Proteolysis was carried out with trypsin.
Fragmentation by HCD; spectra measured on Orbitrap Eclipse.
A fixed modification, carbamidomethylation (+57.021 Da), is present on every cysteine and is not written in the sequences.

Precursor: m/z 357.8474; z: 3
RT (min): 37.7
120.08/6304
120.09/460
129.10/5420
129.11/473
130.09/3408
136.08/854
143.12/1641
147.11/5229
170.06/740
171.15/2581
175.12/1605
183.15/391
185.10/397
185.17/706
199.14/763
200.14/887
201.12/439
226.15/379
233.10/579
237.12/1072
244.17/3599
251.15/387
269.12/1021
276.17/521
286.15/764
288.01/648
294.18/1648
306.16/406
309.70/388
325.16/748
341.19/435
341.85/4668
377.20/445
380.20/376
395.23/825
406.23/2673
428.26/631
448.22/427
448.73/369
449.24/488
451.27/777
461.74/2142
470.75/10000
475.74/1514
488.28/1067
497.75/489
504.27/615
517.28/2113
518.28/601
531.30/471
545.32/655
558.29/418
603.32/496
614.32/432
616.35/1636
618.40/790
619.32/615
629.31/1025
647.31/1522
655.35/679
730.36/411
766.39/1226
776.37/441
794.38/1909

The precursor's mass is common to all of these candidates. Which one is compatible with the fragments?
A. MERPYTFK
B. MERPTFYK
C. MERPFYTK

MERPYTFK (A).

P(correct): 99%
Marked peaks: {"147.11": "y1", "294.18": "y2", "395.23": "y3", "558.29": "y4", "655.35": "y5", "406.23": "y6^2", "470.75": "y7^2", "129.10": "y1-H2O", "130.09": "y1-NH3", "276.17": "y2-H2O", "461.74": "y7-H2O^2", "233.10": "a2", "120.08": "F immonium", "129.11": "R immonium", "136.08": "Y immonium"}